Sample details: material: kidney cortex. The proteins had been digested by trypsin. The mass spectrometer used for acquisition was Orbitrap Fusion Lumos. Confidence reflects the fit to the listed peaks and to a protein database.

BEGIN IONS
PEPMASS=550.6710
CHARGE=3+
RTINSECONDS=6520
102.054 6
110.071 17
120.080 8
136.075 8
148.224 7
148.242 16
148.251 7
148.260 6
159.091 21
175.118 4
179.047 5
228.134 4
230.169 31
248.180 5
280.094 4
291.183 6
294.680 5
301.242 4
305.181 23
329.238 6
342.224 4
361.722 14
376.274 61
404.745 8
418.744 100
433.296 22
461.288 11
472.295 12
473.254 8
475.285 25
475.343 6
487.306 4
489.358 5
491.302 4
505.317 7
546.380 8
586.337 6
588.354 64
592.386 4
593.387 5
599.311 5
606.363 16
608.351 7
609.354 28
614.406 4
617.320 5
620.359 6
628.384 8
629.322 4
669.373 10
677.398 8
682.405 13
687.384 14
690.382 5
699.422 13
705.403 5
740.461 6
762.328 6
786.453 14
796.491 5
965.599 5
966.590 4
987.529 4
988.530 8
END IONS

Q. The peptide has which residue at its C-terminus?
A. K, lysine.

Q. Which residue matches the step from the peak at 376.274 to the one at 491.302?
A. For a gap of 115.028, the match is asparagine (N) with deamidation, with residue mass 115.027.

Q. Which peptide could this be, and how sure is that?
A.
1) (+229.16)-ELHINLIPN(+0.98)K(+229.16) [confident]

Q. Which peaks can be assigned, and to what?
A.
m/z 376.27: y1
m/z 491.30: y2
m/z 588.35: y3
m/z 294.68: y3++
m/z 472.30: b2
m/z 609.35: b3
m/z 305.18: b3++
m/z 361.72: b4++
m/z 418.74: b5++
m/z 475.29: b6++
m/z 228.13: internal IN
m/z 102.05: imm(E)
m/z 110.07: imm(H)
m/z 230.17: tag ion